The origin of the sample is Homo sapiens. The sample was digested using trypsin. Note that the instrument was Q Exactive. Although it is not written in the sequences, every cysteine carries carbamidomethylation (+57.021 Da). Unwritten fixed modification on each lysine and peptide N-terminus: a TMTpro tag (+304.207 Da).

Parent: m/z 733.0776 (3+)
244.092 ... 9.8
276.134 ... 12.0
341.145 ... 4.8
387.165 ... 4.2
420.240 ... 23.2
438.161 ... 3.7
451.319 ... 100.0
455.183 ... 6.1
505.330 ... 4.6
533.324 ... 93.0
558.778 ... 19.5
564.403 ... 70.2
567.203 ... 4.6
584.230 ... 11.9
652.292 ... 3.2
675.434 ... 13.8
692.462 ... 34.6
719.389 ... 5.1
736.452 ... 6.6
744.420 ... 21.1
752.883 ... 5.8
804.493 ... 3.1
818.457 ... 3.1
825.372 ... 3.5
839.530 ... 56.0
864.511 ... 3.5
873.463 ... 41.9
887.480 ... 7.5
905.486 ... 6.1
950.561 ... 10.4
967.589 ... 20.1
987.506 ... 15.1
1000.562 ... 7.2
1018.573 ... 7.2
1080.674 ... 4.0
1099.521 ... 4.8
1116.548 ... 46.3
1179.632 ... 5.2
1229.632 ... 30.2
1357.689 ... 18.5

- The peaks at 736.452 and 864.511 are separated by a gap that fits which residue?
  A gap of 128.059 fits glutamine (Q), residue mass 128.059.

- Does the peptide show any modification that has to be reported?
  No reportable modification.

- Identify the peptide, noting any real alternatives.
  {"VEADVSLPSMQGDLK": "fairly confident, 90%"}

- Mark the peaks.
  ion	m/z
y1	451.319
a2	505.330
b2	533.324
y2	564.403
b4	719.389
y4	736.452
b5	818.457
y5	864.511
b6-H2O	887.480
b6	905.486
b7-H2O	1000.562
b7	1018.573
y8	1179.632
Probable second peptide in the scan: DIPNENELQFQIK [z=3] - y3 692.462, b4 744.420, y4 839.530, b5 873.463, y5 967.589, b6 987.506, y6 1080.674, b7 1116.548, b8 1229.632, b9 1357.689